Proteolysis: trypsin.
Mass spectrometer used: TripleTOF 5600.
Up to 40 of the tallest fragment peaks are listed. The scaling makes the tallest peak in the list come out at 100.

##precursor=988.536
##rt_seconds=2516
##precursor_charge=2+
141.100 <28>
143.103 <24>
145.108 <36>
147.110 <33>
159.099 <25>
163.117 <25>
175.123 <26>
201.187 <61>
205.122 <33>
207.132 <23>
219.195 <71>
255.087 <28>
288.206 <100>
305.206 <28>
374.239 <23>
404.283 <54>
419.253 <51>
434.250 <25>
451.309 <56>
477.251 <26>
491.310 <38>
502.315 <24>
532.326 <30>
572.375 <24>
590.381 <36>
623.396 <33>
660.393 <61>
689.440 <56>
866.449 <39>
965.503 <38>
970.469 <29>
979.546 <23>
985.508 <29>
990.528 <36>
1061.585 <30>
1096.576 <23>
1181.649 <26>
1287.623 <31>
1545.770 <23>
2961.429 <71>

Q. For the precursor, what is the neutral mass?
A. Mass (neutral) 1975.057 Da, computed as (m/z − 1.00728) × 2.

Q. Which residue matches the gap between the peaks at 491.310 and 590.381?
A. The gap equals 99.071 and corresponds to valine (V), which has a residue mass of 99.068.

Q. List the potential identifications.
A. [iTRAQ8plex]-VSVVWDAYEATK[iTRAQ8plex] (99%)

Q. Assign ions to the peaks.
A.
- y1, 451.309
- y3, 623.396
- y8, 1287.623
- b1, 404.283
- b2, 491.310
- b3, 590.381
- b4, 689.440
- b7, 1061.585
- b3-H2O, 572.375
- prec-H2O^2, 979.546

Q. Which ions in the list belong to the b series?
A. b1, b2, b3, b4 and b7.